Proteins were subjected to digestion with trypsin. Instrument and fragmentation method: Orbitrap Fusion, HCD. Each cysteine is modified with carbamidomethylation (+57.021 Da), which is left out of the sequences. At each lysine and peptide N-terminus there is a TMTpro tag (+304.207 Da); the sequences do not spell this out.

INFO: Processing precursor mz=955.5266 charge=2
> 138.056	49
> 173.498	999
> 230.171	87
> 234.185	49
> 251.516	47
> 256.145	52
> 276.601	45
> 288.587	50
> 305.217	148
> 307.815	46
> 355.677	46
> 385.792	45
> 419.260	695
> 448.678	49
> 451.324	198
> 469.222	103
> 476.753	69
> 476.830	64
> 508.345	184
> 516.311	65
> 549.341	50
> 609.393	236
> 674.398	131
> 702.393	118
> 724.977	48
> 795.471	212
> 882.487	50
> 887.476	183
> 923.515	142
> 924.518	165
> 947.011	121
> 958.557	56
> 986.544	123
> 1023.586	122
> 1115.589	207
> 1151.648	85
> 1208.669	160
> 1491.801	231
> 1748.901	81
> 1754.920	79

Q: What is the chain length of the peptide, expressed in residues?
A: A total of 11 residues.

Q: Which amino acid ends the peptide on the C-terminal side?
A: K = lysine.

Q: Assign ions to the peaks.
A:
419.260	b1
609.393	y3
1491.801	y10
795.471	y4
1115.589	b7
451.324	y1
508.345	y2
887.476	b5
924.518	y5
1208.669	y8
305.217	whole tag
674.398	a3
986.544	b6
1023.586	y6
947.011	precursor-NH3^2+
702.393	b3
469.222	PWGQ internal
1151.648	y7
516.311	b2

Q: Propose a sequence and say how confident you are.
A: NPWGQVEWTGK
Probability: 99%

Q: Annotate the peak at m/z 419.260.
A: m/z 419.260 represents b1, namely the first residue (N), charge 1+.

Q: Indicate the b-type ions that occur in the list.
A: b1, b2, b3, b5, b6 and b7.

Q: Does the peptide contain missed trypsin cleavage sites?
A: It has none.

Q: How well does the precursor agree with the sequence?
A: Computed m/z 955.5244, giving +2.3 ppm error.